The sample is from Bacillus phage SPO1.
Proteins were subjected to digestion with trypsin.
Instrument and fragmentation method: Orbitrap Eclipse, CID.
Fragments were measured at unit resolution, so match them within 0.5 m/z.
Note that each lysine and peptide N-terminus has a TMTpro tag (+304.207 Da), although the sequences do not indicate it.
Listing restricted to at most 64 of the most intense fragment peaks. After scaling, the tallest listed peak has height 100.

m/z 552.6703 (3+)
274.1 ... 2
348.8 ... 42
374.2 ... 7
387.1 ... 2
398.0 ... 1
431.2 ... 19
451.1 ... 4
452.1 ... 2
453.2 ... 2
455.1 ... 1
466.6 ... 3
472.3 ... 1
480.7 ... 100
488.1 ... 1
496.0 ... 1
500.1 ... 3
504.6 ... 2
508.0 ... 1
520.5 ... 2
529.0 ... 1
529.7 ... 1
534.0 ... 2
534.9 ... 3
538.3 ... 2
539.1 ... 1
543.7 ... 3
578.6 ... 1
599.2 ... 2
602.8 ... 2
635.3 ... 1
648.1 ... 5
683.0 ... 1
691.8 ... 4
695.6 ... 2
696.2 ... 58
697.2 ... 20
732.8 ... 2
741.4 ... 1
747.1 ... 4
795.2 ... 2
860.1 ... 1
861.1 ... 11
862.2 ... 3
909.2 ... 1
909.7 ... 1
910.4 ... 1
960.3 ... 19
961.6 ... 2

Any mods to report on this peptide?
No modifications to list.

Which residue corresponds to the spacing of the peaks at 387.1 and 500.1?
Spacing 113.0 -> leucine or isoleucine (L/I), residue mass 113.1.

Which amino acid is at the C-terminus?
It is arginine (R).

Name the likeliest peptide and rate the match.
EVDVNVPVIIVR (confidence 99%)

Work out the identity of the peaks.
348.8: y6++ | 387.1: y3 | 431.2: b5++ | 480.7: b6++ | 500.1: y4 | 599.2: y5 | 648.1: b3 | 691.8: b10++ | 696.2: y6 | 697.2: y6 isotope | 747.1: b4 | 861.1: b5 | 862.2: b5 isotope | 960.3: b6

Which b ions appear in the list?
b3, b4, b5, b6 and b10.